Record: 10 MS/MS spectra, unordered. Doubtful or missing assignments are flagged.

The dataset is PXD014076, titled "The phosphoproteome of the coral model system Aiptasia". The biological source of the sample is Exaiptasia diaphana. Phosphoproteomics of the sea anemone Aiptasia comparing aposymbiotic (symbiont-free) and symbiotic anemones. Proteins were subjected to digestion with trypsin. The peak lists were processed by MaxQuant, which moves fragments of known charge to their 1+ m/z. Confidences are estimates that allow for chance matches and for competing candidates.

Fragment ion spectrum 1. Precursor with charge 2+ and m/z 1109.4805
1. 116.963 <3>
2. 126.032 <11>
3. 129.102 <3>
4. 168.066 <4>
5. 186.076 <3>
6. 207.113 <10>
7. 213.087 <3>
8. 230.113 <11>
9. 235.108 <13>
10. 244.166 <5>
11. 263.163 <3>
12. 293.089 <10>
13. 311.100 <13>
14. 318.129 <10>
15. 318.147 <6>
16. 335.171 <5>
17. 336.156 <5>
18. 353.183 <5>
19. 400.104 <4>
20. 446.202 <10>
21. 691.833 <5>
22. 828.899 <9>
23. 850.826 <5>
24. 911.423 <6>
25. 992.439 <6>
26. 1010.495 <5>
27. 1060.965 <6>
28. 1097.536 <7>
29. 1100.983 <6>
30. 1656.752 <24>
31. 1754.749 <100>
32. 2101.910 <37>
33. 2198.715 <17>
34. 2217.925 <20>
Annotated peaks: 1754.749 -> y15, 235.108 -> b2, 230.113 -> int. TQ, 446.202 -> b4-H2O, 207.113 -> a2, 828.899 -> y15-H3PO4 2+, 1097.536 -> y9, 992.439 -> y17 2+, 318.147 -> b3-H2O, 1100.983 -> p-NH3 2+, 911.423 -> y7, 1010.495 -> y8, 336.156 -> b3, 213.087 -> int. PD
Likeliest peptide: SFTQPDSDNESVDS[Phospho]LDILR (prob. 90%)

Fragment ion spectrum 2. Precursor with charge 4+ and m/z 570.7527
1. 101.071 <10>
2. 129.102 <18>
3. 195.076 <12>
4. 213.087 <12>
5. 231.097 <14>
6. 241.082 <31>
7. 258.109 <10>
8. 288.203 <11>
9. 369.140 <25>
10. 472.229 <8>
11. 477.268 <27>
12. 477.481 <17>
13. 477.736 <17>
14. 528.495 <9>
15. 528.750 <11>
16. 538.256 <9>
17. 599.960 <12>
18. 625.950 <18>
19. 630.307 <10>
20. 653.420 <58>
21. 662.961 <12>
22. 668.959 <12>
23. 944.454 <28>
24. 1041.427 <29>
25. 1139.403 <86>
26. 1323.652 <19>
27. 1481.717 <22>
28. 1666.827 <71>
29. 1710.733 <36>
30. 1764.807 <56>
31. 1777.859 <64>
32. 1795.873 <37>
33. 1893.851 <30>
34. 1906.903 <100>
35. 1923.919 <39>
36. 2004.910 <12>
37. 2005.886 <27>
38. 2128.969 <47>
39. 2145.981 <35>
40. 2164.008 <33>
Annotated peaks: 1666.827 -> y16-H3PO4, 653.420 -> y5, 1764.807 -> y16, 1923.919 -> y18-H3PO4, 1795.873 -> y17-H3PO4, 241.082 -> b2-H2O, 1893.851 -> y17, 477.268 -> y8 2+, 369.140 -> b3-H2O, 1481.717 -> y14-H3PO4, 1323.652 -> y12-H3PO4, 231.097 -> a2, 2004.910 -> y18-NH3, 101.071 -> Q immonium
Likeliest peptide: EEQEGKGTES[Phospho]GDNADKPPRR (prob. 50%); else EEQEGKGT[Phospho]ESGDNADKPPRR (prob. 40%)
Positional isomers that this scan does not fully resolve.

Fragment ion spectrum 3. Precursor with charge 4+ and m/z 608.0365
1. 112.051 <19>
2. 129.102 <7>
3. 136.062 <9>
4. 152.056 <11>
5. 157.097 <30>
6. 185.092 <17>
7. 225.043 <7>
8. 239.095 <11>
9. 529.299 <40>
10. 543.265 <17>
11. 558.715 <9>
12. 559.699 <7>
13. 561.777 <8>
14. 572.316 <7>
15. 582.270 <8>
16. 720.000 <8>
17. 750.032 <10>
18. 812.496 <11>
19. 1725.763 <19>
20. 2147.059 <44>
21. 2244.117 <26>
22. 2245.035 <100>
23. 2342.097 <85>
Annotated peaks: 2245.035 -> y21, 2342.097 -> y22, 2147.059 -> y21-H3PO4, 529.299 -> y5, 157.097 -> a2, 2244.117 -> y22-H3PO4, 185.092 -> b2, 812.496 -> y8, 720.000 -> y20 3+, 129.102 -> y1-H2O
Likeliest peptide: SPSGRPQS[Phospho]PGGYNHDGLLPPSTK (prob. 50%); else SPS[Phospho]GRPQSPGGYNHDGLLPPSTK (prob. 5%)
Positional isomers that this scan does not fully resolve.

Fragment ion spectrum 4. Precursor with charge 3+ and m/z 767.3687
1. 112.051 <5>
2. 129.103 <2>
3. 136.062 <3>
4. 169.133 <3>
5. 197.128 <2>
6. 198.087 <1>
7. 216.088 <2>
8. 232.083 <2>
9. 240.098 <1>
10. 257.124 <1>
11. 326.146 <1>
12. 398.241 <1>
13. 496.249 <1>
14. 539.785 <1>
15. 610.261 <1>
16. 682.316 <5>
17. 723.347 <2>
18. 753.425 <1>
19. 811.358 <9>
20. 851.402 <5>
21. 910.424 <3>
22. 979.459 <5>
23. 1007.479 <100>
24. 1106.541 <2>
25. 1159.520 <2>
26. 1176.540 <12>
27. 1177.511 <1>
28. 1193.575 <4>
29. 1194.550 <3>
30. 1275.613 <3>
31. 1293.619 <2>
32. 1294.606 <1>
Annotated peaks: 1007.479 -> y9, 1176.540 -> b10-H2O, 811.358 -> y7, 851.402 -> b7, 979.459 -> b8, 682.316 -> y6, 1193.575 -> y11, 169.133 -> int. VP-CO, 1275.613 -> b11-H2O, 1194.550 -> b10, 910.424 -> y8, 1293.619 -> b11, 1106.541 -> y10, 197.128 -> int. VP, 723.347 -> b6, 610.261 -> b5, 257.124 -> int. QQ, 398.241 -> b4-H3PO4, 240.098 -> b4-NH3 2+, 496.249 -> y4, 753.425 -> b7-H3PO4
Likeliest peptide: KTS[Phospho]VNLQQQSVPVEGESYAR (prob. 60%); else KT[Phospho]SVNLQQQSVPVEGESYAR (prob. 40%)
Positional isomers that this scan does not fully resolve.

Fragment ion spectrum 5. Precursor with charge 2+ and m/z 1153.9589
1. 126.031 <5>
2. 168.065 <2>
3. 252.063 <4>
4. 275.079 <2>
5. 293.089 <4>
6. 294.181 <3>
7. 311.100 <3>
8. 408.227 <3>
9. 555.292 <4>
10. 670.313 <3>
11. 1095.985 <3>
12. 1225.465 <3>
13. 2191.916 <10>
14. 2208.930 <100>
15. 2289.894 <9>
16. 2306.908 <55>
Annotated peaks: 2306.908 -> p, 555.292 -> y4, 1225.465 -> y10, 408.227 -> y3, 670.313 -> y5, 294.181 -> y2
Likeliest peptide: KDSGASGSGGYDSSS[Phospho]DVDFNFK (prob. 20%); else KDSGASGSGGYDS[Phospho]SSDVDFNFK (prob. 20%); else KDSGASGSGGYDSS[Phospho]SDVDFNFK (prob. 10%)
Positional isomers that this scan does not fully resolve.

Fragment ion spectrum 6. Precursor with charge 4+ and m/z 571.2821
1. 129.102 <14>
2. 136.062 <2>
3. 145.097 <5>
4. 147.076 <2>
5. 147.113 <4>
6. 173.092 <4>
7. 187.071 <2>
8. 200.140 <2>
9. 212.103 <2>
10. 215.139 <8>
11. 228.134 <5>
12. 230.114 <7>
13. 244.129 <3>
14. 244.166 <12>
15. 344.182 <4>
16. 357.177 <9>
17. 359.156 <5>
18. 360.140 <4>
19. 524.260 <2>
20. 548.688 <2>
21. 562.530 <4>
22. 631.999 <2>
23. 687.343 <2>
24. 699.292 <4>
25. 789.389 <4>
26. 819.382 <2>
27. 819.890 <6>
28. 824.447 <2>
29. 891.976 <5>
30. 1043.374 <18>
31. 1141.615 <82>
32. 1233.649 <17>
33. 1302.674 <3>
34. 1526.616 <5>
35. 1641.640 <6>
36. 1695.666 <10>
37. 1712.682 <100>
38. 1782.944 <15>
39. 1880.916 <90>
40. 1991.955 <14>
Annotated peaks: 1880.916 -> y17, 1233.649 -> y11, 1782.944 -> y17-H3PO4, 129.102 -> y1-H2O, 1991.955 -> y18-NH3, 244.166 -> y2, 145.097 -> a2, 891.976 -> y17-H3PO4 2+, 147.113 -> y1, 173.092 -> b2, 1302.674 -> y12-H3PO4, 824.447 -> y7
Likeliest peptide: ATTQPPASKS[Phospho]PPSQPKEPEPK (prob. 75%); else ATTQPPAS[Phospho]KSPPSQPKEPEPK (prob. 10%)
Positional isomers that this scan does not fully resolve.

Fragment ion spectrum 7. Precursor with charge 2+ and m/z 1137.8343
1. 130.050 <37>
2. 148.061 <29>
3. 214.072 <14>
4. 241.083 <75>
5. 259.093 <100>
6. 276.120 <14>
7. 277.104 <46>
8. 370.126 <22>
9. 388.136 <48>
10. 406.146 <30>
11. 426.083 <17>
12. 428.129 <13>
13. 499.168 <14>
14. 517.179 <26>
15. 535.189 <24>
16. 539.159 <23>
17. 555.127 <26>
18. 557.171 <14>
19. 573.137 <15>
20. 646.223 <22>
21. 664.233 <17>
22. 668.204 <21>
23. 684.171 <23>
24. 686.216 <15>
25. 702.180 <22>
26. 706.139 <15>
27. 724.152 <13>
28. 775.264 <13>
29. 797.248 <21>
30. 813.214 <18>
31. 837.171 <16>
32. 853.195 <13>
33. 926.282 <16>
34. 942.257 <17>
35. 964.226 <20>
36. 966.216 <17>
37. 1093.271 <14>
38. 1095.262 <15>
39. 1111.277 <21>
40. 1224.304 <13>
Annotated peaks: no assignments
Likeliest peptide: none found

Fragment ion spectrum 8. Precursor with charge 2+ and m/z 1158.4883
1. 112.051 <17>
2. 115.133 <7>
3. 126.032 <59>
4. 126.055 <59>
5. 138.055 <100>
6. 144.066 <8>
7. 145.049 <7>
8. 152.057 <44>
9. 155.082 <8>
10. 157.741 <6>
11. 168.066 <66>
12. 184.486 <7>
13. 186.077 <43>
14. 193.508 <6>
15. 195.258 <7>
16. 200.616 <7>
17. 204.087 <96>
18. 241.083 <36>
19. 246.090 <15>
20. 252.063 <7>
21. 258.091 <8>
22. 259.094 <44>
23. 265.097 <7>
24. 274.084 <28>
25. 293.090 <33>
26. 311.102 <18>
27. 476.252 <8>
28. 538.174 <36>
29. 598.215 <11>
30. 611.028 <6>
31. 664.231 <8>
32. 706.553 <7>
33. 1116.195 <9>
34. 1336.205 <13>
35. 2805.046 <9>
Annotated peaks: no assignments
Likeliest peptide: none found

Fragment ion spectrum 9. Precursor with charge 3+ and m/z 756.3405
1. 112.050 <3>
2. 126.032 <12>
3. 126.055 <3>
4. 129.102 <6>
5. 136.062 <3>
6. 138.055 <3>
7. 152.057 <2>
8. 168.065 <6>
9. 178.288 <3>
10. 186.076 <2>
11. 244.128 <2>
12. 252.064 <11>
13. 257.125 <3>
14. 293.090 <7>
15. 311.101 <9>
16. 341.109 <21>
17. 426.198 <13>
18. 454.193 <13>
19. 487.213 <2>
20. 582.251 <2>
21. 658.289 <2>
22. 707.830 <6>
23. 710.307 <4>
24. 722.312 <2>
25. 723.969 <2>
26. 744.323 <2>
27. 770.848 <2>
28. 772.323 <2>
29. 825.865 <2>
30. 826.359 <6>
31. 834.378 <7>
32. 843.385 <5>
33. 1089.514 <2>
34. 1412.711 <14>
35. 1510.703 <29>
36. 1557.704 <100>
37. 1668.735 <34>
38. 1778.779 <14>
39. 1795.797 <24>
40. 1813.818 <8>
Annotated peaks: 1557.704 -> y12, 1668.735 -> y13-NH3, 1795.797 -> y14-H2O, 341.109 -> b3, 454.193 -> b4, 426.198 -> a4, 1813.818 -> y14, 834.378 -> y13-H2O 2+, 843.385 -> y13 2+, 710.307 -> b6, 257.125 -> int. QQ, 770.848 -> y12-NH3 2+, 658.289 -> b11 2+, 487.213 -> int. DENK, 582.251 -> b5, 722.312 -> y11-NH3 2+, 1089.514 -> y8
Likeliest peptide: [Gln->pyro-Glu]-QDNLQQPQQDHDENKYQR (prob. 90%)

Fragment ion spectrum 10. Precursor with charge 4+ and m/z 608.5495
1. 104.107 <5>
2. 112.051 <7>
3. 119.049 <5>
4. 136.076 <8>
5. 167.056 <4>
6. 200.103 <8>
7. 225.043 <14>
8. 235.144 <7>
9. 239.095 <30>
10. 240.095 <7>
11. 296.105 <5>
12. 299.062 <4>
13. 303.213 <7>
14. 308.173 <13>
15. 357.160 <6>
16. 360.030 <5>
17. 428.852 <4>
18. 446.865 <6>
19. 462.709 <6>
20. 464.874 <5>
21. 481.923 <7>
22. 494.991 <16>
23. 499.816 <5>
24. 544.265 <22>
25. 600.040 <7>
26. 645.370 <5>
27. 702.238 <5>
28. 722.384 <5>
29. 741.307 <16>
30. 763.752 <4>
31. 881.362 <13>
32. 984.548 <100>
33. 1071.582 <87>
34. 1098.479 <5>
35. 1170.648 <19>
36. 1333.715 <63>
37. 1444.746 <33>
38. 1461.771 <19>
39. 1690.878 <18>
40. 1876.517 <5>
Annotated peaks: 984.548 -> y8, 1071.582 -> y9, 1333.715 -> y11, 1444.746 -> y12-NH3, 544.265 -> b5-H3PO4, 1170.648 -> y10, 1461.771 -> y12, 1690.878 -> y15, 741.307 -> b6, 881.362 -> b8-H2O, 200.103 -> int. AQ, 136.076 -> Y immonium, 303.213 -> y2, 645.370 -> y5, 722.384 -> y12-H2O 2+, 1098.479 -> b10
Likeliest peptide: GRNS[Phospho]FVGTAQYVSPELLNDKR (prob. 90%)